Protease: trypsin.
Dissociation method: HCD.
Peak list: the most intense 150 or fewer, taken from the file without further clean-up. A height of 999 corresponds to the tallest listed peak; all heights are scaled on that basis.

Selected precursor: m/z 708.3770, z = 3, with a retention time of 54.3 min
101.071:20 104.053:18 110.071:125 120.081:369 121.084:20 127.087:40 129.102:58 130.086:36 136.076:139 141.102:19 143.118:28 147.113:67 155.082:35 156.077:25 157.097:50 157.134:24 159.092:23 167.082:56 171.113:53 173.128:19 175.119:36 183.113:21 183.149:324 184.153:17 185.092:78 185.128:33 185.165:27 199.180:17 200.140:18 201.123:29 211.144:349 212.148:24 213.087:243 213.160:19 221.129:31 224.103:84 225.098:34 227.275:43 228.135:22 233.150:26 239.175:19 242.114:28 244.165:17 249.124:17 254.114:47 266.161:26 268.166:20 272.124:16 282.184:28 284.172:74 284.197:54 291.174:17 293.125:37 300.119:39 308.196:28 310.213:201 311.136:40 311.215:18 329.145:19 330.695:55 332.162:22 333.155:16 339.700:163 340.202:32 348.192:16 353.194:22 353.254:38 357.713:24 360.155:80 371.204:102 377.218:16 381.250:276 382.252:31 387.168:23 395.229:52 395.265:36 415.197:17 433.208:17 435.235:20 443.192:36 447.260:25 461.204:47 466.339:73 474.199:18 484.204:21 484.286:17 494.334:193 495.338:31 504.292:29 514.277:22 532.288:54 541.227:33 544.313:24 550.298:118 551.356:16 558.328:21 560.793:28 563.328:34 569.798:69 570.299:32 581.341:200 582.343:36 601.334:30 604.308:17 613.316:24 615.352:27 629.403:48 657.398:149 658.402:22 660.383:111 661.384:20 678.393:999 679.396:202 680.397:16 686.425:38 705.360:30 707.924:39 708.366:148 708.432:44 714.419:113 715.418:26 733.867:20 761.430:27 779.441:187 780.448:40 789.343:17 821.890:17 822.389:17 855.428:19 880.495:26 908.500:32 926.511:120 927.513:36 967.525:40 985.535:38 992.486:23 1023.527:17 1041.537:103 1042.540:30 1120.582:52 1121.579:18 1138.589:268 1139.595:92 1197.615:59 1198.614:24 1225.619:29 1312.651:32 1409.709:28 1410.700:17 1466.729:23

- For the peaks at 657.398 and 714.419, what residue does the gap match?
  The spacing of 57.021 matches glycine (G), whose residue mass is 57.021.

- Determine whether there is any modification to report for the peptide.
  Nope.

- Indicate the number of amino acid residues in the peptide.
  20 residues long.

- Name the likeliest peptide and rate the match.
  * PLVALYGPSSPDFTPPLSHK, 99%

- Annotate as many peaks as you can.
  147.11 → y(1) +K
284.17 → y(2) +H
371.20 → y(3) +S
484.29 → y(4) +L
581.34 → y(5) +P
291.17 → y(5)++
678.39 → y(6) +P
339.70 → y(6)++
779.44 → y(7) +T
926.51 → y(8) +F
1041.54 → y(9) +D
1138.59 → y(10) +P
569.80 → y(10)++
1225.62 → y(11) +S
613.32 → y(11)++
1312.65 → y(12) +S
1409.71 → y(13) +P
705.36 → y(13)++
1466.73 → y(14) +G
733.87 → y(14)++
211.14 → b(2) +PL
310.21 → b(3) +V
381.25 → b(4) +A
494.33 → b(5) +L
657.40 → b(6) +Y
714.42 → b(7) +G
985.54 → b(10) +PSS
1197.62 → b(12) +PD
129.10 → y(1)-H2O
130.09 → y(1)-NH3
266.16 → y(2)-H2O
353.19 → y(3)-H2O
563.33 → y(5)-H2O
660.38 → y(6)-H2O
330.70 → y(6)-H2O++
761.43 → y(7)-H2O
908.50 → y(8)-H2O
1023.53 → y(9)-H2O
1120.58 → y(10)-H2O
560.79 → y(10)-H2O++
604.31 → y(11)-H2O++
880.50 → b(9)-H2O
967.53 → b(10)-H2O
183.15 → a(2)
353.25 → a(4)
466.34 → a(5)
629.40 → a(6)
686.43 → a(7)
127.09 → int(GP-CO)
143.12 → int(VA-CO)
155.08 → int(GP)
157.10 → int(PS-CO)
157.13 → int(AL-CO)
167.08 → int(PS-H2O)
171.11 → int(VA)
173.13 → int(LS-CO)
183.11 → int(LS-H2O)
185.09 → int(PS)
185.13 → int(AL)
185.17 → int(LV-CO)
201.12 → int(LS)
213.09 → int(PD)
213.16 → int(LV)
221.13 → int(FT-CO)
224.10 → int(GPS-H2O)
225.10 → int(SH)
242.11 → int(GPS)
249.12 → int(FT)
254.11 → int(PSS-H2O)
272.12 → int(PSS)
284.20 → int(LVA)
300.12 → int(SPD)
308.20 → int(PPL)
329.15 → int(GPSS)
348.19 → int(ALY)
360.16 → int(PDF)
395.23 → int(PPLS)
435.24 → int(PLSH)
447.26 → int(VALY)
461.20 → int(PDFT)
484.20 → int(PSSPD)
532.29 → int(PPLSH)
110.07 → imm H
120.08 → imm F
136.08 → imm Y
121.08 → imm F isotope
184.15 → a(2) isotope
212.15 → b(2) isotope
311.22 → b(3) isotope
340.20 → y(6)++ isotope
382.25 → b(4) isotope
495.34 → b(5) isotope
570.30 → y(10)++ isotope
582.34 → y(5) isotope
658.40 → b(6) isotope
661.38 → y(6)-H2O isotope
679.40 → y(6) isotope
680.40 → y(6) 2nd isotope
715.42 → b(7) isotope
780.45 → y(7) isotope
927.51 → y(8) isotope
1042.54 → y(9) isotope
1121.58 → y(10)-H2O isotope
1139.60 → y(10) isotope
1198.61 → b(12) isotope

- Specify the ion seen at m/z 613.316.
  m/z 613.316, ion y(11)++, the last 11 residues (SPDFTPPLSHK), charge 2+.